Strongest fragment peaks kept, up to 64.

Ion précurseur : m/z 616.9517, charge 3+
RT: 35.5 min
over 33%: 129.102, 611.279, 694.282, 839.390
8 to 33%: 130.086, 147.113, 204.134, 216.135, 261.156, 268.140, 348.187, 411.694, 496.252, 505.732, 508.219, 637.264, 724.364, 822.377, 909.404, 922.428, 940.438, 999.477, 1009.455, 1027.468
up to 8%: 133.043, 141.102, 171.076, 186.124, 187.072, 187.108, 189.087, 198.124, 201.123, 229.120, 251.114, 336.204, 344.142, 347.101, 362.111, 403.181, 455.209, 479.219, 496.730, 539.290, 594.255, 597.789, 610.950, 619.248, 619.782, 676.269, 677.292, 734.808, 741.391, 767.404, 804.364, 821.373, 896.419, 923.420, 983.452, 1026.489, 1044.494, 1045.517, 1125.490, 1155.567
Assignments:
mz,ion
611.279,b(5)
694.282,y(7)
129.102,y(1)-H2O
839.390,b(7)
822.377,y(8)
724.364,b(6)
508.219,y(5)
505.732,y(10)(2+)
496.252,b(4)
1027.468,b(9)
261.156,y(3)
348.187,y(4)
411.694,y(8)(2+)
909.404,y(9)
940.438,b(8)
204.134,y(2)
216.135,internal SK
130.086,y(1)-NH3
147.113,y(1)
1009.455,b(9)-H2O
268.140,b(2)
999.477,a(9)
922.428,b(8)-H2O
637.264,y(6)
403.181,y(8)-NH3(2+)
619.782,y(12)(2+)
186.124,y(2)-H2O
455.209,y(9)(2+)
133.043,immonium C(cam)
923.420,b(8)-NH3
676.269,y(7)-H2O
347.101,internal GEC[+57.0215]
198.124,internal SK-H2O
610.950,parent-H2O(3+)
229.120,internal LD
251.114,b(2)-NH3
619.248,y(6)-H2O
189.087,internal TS
597.789,b(11)-H2O(2+)
362.111,internal C[+57.0215]SGG
821.373,b(7)-H2O
496.730,y(10)-H2O(2+)
1125.490,y(11)
171.076,internal TS-H2O
187.072,internal GE
201.123,internal LD-CO
187.108,y(2)-NH3
594.255,b(5)-NH3
1155.567,b(10)
804.364,y(8)-H2O
734.808,y(14)(2+)
Candidate peptides: {"[-17.0265]-QRLDDLDTSKGEC[+57.0215]SGGK": 0.99}
PTMs: cyclisation to pyroglutamate on the N-terminus and carbamidomethylation on C13
Calculated monoisotopic mass: 1847.8320 Da
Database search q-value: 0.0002
Protein: Superoxide dismutase copper/zinc binding domain-containing protein (DPMN_117744, A0A9D4JL19)
Position in protein: 61-77
Organism: Dreissena polymorpha
Observed mass: 1847.833 Da
Order not fixed by the main ion series: Q1-R2

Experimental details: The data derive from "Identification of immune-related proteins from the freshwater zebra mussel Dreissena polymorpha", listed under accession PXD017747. In terms of species, the sample is from Dreissena polymorpha. The proteins had been digested by trypsin. The mass spectrometer used for acquisition was Q Exactive HF.